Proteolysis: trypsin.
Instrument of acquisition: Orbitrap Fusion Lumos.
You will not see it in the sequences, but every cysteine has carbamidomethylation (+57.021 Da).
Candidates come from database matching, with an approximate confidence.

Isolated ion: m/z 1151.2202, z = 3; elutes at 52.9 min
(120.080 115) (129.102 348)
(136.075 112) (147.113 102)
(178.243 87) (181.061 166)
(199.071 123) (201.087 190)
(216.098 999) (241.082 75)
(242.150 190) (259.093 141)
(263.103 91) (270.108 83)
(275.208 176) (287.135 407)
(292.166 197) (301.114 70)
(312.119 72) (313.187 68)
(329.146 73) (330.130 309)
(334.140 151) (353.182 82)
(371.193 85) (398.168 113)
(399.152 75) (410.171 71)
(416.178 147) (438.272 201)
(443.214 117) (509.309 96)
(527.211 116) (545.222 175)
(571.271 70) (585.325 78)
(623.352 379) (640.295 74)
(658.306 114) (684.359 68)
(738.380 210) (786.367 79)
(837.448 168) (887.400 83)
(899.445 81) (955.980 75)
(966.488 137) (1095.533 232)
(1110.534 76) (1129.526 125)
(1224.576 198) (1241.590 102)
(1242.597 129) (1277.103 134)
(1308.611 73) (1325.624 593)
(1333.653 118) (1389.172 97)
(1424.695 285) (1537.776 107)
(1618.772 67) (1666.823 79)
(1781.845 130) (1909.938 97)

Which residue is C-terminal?
Residue: lysine (K).

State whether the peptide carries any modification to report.
Nope.

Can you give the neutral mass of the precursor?
By the relation M = (m/z − 1.00728) × 3, M is 3450.639 Da.

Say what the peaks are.
y1 +K 147.113 | y2 +K 275.208 | y3 +Y 438.272 | y4 +A 509.309 | y5 +N 623.352 | y6 +D 738.380 | y7 +V 837.448 | y8 +E 966.488 | y9 +E 1095.533 | y10 +E 1224.576 | y11 +T 1325.624 | y12 +V 1424.695 | y13 +L 1537.776 | y14 +E 1666.823 | y15 +D 1781.845 | y16 +K 1909.938 | y18 2+ +FY 1110.534 | y20 2+ +FD 1241.590 | y21 2+ +A 1277.103 | y22 2+ +L 1333.653 | y27 2+ 1618.772 | b2 +SQ 216.098 | b3 +A 287.135 | b4 +E 416.178 | b5 +E 545.222 | b6 +L 658.306 | b7 +Q 786.367 | b8 +L 899.445 | y1-H2O 129.102 | y23-NH3 2+ 1389.172 | b2-NH3 199.071 | b3-NH3 270.108 | b4-H2O 398.168 | b4-NH3 399.152 | b5-H2O 527.211 | b6-H2O 640.295 | internal AE 201.087 | internal EE-H2O 241.082 | internal LQ 242.150 | internal EE 259.093 | internal FD 263.103 | internal YK 292.166 | internal DNA 301.114 | internal AEE-H2O 312.119 | internal QLA 313.187 | internal QAE 329.146 | internal AEE 330.130 | internal AFD 334.140 | internal ELQ-H2O 353.182 | internal ELQ 371.193 | internal FDF 410.171 | internal AEEL 443.214 | imm. F 120.080 | imm. Y 136.075

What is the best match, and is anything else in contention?
SQAEELQLAFDFYKDELVTEEEVDNAYKK, very high, 99%

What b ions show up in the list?
b2, b3, b4, b5, b6, b7 and b8.

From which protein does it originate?
Peptide chain release factor 2 (prfB, A0A0S3UK89), residues 71 to 99.

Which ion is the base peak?
At m/z 216.098: b2, corresponding to the first 2 residues (SQ), charge 1+.

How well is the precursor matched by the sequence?
Since the calculated m/z is 1151.2191, the error works out to +1.0 ppm.